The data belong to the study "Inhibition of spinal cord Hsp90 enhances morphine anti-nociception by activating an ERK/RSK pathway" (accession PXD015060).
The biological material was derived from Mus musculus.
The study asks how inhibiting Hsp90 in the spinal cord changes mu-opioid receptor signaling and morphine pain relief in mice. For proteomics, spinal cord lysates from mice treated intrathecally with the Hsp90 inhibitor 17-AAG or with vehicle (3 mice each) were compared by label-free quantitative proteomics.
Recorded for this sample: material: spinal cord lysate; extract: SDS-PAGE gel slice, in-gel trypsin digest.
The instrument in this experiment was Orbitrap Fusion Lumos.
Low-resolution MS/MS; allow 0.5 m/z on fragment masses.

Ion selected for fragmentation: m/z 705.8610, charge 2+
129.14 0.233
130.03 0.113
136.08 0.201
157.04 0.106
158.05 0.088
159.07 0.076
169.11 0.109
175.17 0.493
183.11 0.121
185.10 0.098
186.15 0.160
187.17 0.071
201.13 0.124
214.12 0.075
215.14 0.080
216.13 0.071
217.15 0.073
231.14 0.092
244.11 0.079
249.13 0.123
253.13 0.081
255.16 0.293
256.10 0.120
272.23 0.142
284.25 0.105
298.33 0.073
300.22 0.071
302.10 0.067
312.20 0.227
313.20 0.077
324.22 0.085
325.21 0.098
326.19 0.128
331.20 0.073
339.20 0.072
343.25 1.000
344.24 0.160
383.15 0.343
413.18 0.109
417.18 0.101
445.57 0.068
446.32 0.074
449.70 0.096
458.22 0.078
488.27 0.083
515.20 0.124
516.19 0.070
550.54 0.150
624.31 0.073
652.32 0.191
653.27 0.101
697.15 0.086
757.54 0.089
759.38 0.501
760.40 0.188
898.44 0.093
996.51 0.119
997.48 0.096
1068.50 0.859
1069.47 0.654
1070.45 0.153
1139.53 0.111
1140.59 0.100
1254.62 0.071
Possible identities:
1. (-nh3)-QAEALRPFGDAPR | 0.99
Chemical formula: C62H95N19O19 | Monoisotopic mass: 1409.7052 Da | Mass error: +1.6 ppm | Cleavages seen: 9 of 12
Matched peaks: 175.17: y1 +R | 272.23: y2 +P | 343.25: y3 +A | 458.22: y4 +D | 515.20: y5 +G | 759.38: y7 +PF | 550.54: y10 2+ +ALR | 183.11: b2 +(-nh3)-QA | 312.20: b3 +E | 383.15: b4 +A | 652.32: b6 +LR | 1068.50: b10 | 1139.53: b11 +A | 157.04: y1-H2O | 255.16: y2-NH3 | 325.21: y3-H2O | 326.19: y3-NH3 | 898.44: y8-NH3 | 284.25: a3 | 624.31: a6 | 697.15: parent-H2O 2+ | 653.27: b6 isotope | 760.40: y7 isotope | 1069.47: b10 isotope | 1140.59: b11 isotope